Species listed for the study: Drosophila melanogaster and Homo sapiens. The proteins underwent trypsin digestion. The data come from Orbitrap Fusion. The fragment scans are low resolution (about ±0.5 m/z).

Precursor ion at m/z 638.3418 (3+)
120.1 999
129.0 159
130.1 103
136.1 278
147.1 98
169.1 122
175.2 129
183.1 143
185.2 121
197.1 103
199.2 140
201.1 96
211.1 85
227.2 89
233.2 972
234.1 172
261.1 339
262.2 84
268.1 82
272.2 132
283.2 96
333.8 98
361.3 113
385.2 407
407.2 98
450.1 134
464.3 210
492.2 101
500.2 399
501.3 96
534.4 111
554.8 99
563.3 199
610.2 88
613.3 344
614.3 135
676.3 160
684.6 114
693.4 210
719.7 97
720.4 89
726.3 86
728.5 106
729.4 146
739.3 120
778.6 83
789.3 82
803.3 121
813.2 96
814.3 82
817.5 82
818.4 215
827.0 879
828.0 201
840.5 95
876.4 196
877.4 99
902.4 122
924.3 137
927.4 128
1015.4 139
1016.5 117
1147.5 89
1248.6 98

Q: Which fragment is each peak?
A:
175.2	y1 +R
272.2	y2 +P
385.2	y3 +L
500.2	y4 +D
613.3	y5 +L
726.3	y6 +L
840.5	y7 +N
1147.5	y9 +C[Carbamidomethyl]F
1248.6	y10 +T
693.4	y11^2 +H
729.4	y12^2 +A
778.6	y13^2 +V
827.0	y14^2 +P
261.1	b2 +FL
233.2	a2
120.1	F immonium
501.3	y4 isotope
614.3	y5 isotope

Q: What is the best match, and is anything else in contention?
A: FLPVAHTC[Carbamidomethyl]FNLLDLPR 0.99

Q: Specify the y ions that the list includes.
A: y1, y2, y3, y4, y5, y6, y7, y9, y10, y11, y12, y13 and y14.